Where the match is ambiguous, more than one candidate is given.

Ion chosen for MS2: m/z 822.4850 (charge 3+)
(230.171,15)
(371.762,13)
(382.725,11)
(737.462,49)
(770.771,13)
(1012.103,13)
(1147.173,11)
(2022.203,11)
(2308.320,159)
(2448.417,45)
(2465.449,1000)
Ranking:
  [TMT6plex]-VDK[TMT6plex]ITEYLC[Propionamide]EPLRK[TMT6plex]	0.60
  none of these	0.40
Interpreted peaks: 230.171: cleaved tag; 371.762: y4(2+); 2022.203: y12; 2465.449: p

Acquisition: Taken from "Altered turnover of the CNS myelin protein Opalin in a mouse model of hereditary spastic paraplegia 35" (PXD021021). Species sampled: Mus musculus. Experimental condition: material: brain myelin; mixed conditions: wild type and FA2H knockout at 6, 13 and 17 months. Digestion was done with trypsin. Measurements were performed with LTQ Orbitrap Velos as the instrument. These are deconvoluted peaks, so an ion of higher charge, the precursor included, can appear at its 1+ m/z.